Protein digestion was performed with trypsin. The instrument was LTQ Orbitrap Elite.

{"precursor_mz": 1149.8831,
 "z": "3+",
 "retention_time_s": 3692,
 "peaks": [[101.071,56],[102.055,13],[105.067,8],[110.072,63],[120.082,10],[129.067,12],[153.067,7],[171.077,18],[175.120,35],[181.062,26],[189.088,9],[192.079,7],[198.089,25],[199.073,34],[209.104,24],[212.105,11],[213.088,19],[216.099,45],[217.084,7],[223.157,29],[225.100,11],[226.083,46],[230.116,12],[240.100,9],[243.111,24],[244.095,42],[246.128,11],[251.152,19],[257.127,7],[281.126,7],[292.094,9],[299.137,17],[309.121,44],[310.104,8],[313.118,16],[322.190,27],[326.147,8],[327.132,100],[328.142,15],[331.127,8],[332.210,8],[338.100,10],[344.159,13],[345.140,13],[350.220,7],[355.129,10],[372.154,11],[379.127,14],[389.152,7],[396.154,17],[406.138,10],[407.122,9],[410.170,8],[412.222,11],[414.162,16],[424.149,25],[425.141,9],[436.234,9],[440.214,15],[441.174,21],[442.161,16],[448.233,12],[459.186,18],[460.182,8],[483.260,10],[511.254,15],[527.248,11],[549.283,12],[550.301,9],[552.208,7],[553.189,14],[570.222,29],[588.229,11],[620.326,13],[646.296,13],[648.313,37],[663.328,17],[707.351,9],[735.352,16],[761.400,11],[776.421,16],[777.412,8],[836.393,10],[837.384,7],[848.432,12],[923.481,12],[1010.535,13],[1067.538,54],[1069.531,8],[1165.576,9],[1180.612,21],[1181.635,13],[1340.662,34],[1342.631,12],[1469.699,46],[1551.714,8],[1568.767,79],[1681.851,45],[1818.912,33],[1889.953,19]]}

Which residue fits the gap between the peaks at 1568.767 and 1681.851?
Here the gap is 113.084, a match for leucine or isoleucine (L/I) with its residue mass of 113.084.

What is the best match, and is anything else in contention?
ESQNESQQTSPDNLAHIVEC[Carbamidomethyl]IGSFLNTC[Carbamidomethyl]IR
Confidence: 0.99
Alternative assignments: none

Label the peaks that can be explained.
101.07 [imm Q], 102.06 [a1], 110.07 [imm H], 120.08 [imm F], 175.12 [y1], 189.09 [a2], 198.09 [SQ-H2O internal], 199.07 [b2-H2O], 209.10 [AH internal], 212.11 [QT-H2O internal], 213.09 [PD internal], 216.10 [SQ internal], 217.08 [b2], 223.16 [HI-CO internal], 226.08 [NE-H2O internal], 230.12 [QT internal], 243.11 [QN internal], 244.10 [NE internal], 251.15 [HI internal], 257.13 [QQ internal], 313.12 [NES-H2O internal], 322.19 [LAH internal], 326.15 [SQQ-H2O internal], 327.13 [b3-H2O], 331.13 [NES internal], 344.16 [SQQ internal], 345.14 [b3], 350.22 [HIV internal], 372.15 [QNE internal], 389.15 [VEC[Carbamidomethyl] internal], 414.16 [SPDN internal], 436.23 [NLAH internal], 440.21 [PDNL internal], 441.17 [b4-H2O], 442.16 [b4-NH3], 448.23 [y3], 459.19 [b4], 511.25 [PDNLA internal], 549.28 [y4], 570.22 [b5-H2O], 588.23 [b5], 646.30 [y5-NH3], 648.31 [PDNLAH internal], 663.33 [y5], 735.35 [y12++], 776.42 [y6], 923.48 [y7], 1067.54 [y9], 1180.61 [y10], 1340.66 [y11], 1469.70 [y12], 1568.77 [y13], 1681.85 [y14], 1818.91 [y15], 1889.95 [y16]

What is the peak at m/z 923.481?
Peak m/z 923.481 -> y7: the last 7 residues (FLNTCIR), charge 1+.